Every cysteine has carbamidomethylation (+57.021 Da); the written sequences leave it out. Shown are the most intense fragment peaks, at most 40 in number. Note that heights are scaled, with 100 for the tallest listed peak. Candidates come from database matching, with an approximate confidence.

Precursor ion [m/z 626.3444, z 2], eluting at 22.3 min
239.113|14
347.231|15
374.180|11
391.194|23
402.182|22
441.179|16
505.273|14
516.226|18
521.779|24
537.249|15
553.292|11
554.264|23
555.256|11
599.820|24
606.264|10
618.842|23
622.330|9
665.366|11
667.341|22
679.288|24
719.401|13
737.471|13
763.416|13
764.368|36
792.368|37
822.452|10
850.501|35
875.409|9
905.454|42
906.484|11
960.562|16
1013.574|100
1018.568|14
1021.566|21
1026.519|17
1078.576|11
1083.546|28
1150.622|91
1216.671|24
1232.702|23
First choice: THYNYLILSK (confidence 0.99)
Modifications: none; Calculated monoisotopic mass: 1250.6659 Da; Precursor error: +6.6 ppm; Bond coverage: 8 of 9; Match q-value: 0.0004; Source protein: Complement C5 (C5, P01031); Position in protein: 497-506; Species: Homo sapiens; Precursor neutral mass: 1250.674 Da; Order not shown by the fragments: L8-S9
Identified fragments: 239.11 [b2]; 347.23 [y3]; 374.18 [a3]; 402.18 [b3]; 441.18 [int. YNY]; 516.23 [b4]; 553.29 [b9++]; 554.26 [int. YNYL]; 679.29 [b5]; 792.37 [b6]; 850.50 [y7]; 905.45 [b7]; 1013.57 [y8]; 1150.62 [y9]

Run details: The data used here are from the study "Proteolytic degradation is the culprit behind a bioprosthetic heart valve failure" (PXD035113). The sample material stems from Homo sapiens. Enzymatic digestion was performed using trypsin. MS used: maXis.